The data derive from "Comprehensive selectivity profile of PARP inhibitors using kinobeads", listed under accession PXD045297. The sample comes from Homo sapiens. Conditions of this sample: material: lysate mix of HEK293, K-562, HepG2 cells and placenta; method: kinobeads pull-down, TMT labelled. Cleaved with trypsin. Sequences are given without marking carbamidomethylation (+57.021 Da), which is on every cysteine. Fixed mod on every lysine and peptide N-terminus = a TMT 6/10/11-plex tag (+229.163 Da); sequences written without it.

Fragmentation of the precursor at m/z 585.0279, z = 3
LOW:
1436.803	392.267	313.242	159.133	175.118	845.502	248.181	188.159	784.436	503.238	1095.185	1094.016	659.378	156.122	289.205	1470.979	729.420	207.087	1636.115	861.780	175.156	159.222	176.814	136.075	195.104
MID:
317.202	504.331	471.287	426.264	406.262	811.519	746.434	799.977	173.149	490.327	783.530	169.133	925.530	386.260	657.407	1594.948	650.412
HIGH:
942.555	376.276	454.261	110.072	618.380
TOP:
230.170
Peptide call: SHKPVQNQK
Assignment confidence: 99%
Intensity explained: 71%
Bonds covered: 8 of 8
Source protein: Aurora kinase A (AURKA, O14965)
Organism: Homo sapiens
Fragment matches: 376.276 (y1); 504.331 (y2); 618.380 (y3); 746.434 (y4); 845.502 (y5); 942.555 (y6); 650.412 (y7++); 317.202 (b1); 454.261 (b2); 811.519 (b3); 406.262 (b3++); 925.530 (y6-NH3); 289.205 (a1); 426.264 (a2); 783.530 (a3); 110.072 (imm. H); 230.170 (cleaved tag)